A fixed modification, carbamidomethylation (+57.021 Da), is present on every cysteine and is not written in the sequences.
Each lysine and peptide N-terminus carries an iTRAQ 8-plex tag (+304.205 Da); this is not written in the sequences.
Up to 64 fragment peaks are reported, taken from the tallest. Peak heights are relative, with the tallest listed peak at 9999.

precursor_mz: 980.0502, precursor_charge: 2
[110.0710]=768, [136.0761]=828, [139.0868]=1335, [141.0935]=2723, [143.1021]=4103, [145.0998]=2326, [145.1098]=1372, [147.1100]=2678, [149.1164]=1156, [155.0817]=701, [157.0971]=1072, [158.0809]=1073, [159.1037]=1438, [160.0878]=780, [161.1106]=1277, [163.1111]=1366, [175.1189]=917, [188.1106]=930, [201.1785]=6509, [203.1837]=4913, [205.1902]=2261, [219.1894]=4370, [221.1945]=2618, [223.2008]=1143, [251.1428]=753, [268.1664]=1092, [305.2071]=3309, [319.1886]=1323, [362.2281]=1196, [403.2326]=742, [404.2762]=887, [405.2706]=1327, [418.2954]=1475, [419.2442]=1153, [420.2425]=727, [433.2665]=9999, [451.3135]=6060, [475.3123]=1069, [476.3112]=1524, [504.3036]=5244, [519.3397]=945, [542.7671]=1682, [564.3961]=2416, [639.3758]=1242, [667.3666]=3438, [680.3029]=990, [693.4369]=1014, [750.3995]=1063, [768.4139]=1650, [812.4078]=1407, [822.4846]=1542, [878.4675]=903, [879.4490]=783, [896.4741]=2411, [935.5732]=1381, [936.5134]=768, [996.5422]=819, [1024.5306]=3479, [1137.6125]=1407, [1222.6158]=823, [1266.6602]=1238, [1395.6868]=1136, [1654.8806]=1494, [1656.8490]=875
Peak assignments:
y1 +K	451.31
y2 +L	564.40
y3 +E	693.44
y4 +E	822.48
y5 +I	935.57
b1 +Q	433.27
b2 +A	504.30
b3 +Y	667.37
b4 +T	768.41
b5 +Q	896.47
b6 +Q	1024.53
b7 +I	1137.61
b8 +E	1266.66
b9 +E	1395.69
b4-18	750.40
b5-18	878.47
b5-17	879.45
a1	405.27
a2	476.31
a3	639.38
imm. Y	136.08
Peptide call: QAYTQQIEELK [99%]
Formula: C73[13C]14H143N21[15N]2O27; Share of listed intensity explained: 41%; Bond coverage: 10 of 10; Residues the ladder does not order: none

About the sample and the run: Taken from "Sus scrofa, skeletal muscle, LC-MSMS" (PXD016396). Organism(s): Sus scrofa domesticus. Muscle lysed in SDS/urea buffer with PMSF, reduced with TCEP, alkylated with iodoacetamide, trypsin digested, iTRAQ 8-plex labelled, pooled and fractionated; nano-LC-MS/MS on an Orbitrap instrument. Experimental condition: run type: fraction series; strain: Duroc x Landrace x Large White crossbred; material: longissimus dorsi skeletal muscle; multiplexed diets: control (1.31% lysine), lysine deficiency (0.83% lysine), lysine rescue, pooled reference; fraction: 10. The protein sample was treated with trypsin for digestion. Acquisition details: instrument Orbitrap Fusion, fragmentation HCD.